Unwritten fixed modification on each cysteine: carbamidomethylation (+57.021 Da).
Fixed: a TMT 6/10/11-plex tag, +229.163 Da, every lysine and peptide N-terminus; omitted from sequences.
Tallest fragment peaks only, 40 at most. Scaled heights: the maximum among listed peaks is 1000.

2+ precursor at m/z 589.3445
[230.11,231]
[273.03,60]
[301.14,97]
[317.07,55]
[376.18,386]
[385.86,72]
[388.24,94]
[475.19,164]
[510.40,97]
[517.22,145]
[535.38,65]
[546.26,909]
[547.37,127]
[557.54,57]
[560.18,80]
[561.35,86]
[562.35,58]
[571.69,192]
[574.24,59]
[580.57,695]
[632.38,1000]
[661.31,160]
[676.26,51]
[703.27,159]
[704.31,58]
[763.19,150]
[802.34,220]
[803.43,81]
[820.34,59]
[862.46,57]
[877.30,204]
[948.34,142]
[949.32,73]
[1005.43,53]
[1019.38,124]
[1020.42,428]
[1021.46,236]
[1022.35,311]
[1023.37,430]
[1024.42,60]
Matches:
1) SAEGVEK [0.80]
2) SAEGEVK [0.10]
These differ by one swap of neighbours.
Precursor neutral mass: 1176.674 Da
Interpreted peaks under the best match:
317.07	b1
376.18	y1
388.24	b2
517.22	b3
546.26	a4
574.24	b4
580.57	prec-H2O^2+
661.31	y4
802.34	b6
803.43	b6 isotope

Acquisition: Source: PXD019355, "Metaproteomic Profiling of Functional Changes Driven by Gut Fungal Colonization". The material is from Mus musculus. Sample conditions: material: jejunal tissue. Proteins were subjected to digestion with trypsin. Fragment spectra were generated by CID and measured on Orbitrap Fusion Lumos. MS2 resolution: low (0.5 m/z tolerance).